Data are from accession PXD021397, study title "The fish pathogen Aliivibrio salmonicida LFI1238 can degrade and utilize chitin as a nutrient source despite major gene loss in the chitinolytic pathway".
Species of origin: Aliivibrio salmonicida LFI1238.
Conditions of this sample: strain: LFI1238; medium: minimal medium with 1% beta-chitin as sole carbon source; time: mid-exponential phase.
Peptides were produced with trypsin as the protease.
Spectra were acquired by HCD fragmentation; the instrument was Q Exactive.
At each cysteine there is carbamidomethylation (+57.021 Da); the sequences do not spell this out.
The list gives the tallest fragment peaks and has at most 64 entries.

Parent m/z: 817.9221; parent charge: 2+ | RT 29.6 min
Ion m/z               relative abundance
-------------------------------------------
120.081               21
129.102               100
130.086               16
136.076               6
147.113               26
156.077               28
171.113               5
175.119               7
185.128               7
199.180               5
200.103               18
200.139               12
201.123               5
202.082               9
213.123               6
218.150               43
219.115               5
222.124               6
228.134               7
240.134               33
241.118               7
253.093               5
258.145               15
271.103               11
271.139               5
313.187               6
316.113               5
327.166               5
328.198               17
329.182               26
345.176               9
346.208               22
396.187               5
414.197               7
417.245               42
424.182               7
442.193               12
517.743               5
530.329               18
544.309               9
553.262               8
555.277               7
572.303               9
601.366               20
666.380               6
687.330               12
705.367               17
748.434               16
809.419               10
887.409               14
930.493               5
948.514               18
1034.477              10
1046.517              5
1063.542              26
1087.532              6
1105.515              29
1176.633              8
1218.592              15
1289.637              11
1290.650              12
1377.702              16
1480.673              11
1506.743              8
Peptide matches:
1) KESNLDEAFALAQAK (prob. 99%)
Mods: none | Bond coverage: 13 of 14 | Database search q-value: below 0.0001 | Protein: Carbamoyl phosphate synthase small chain (carA, B6ENC9) | Location: 139-153 | Observed mass: 1633.830 Da | Residues the ladder does not order: E7-A8
Assignments: 129.10: y1-H2O; 218.15: y2; 417.25: y4; 240.13: b2-H2O; 1105.52: b10; 1063.54: y10; 329.18: y3-NH3; 147.11: y1; 346.21: y3; 120.08: F immonium; 601.37: y6; 530.33: y5; 948.51: y9; 200.10: internal AQ; 328.20: y3-H2O; 748.43: y7; 1377.70: y13; 130.09: y1-NH3; 1218.59: b11; 258.15: b2; 887.41: b8; 442.19: b4-NH3; 1290.65: b12 13C; 200.14: y2-H2O; 687.33: b6; 1289.64: b12; 1034.48: b9; 345.18: b3; 202.08: internal SN; 572.30: b5; 544.31: a5; 1176.63: y11; 553.26: b10²⁺; 1506.74: y14; 185.13: internal AL; 228.13: internal NL; 555.28: b5-NH3; 241.12: b2-NH3; 313.19: internal LAQ; 1046.52: y10-NH3; 201.12: y2-NH3; 219.12: internal AF; 316.11: internal DEA; 271.14: internal AQA; 517.74: b9²⁺; 327.17: b3-H2O